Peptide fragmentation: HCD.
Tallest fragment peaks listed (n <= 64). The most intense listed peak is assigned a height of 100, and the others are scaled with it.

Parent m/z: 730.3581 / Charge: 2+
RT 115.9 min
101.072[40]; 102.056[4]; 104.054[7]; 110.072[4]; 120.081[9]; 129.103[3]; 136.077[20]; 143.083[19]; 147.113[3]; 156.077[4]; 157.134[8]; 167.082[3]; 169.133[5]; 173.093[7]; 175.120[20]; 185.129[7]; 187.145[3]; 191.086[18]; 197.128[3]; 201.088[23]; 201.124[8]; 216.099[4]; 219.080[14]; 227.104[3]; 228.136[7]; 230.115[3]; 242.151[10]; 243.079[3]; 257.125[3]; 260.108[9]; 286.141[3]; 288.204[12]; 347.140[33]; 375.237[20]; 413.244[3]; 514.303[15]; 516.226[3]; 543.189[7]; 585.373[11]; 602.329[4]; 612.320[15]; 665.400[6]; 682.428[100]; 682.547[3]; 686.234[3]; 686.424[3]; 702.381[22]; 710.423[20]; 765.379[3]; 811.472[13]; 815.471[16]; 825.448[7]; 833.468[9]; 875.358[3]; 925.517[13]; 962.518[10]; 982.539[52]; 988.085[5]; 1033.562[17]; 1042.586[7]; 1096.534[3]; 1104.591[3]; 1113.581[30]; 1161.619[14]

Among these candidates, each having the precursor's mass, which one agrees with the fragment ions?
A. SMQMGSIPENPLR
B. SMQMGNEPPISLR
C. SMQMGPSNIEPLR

B, SMQMGNEPPISLR. How many b and y ions does each candidate match? 7 for A, 11 for B and 8 for C.

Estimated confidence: confident
Annotation: 682.428 is y6, 982.539 is y9, 101.072 is Imm-Q, 347.140 is b3, 1113.581 is y10, 175.120 is y1, 375.237 is y3, 191.086 is a2, 612.320 is y11-18^2+, 219.080 is b2, 925.517 is y8, 811.472 is y7, 288.204 is y2, 585.373 is y5, 260.108 is internal MQ, 201.124 is internal IS, 104.054 is Imm-M, 665.400 is y6-17, 102.056 is Imm-E, 227.104 is internal EP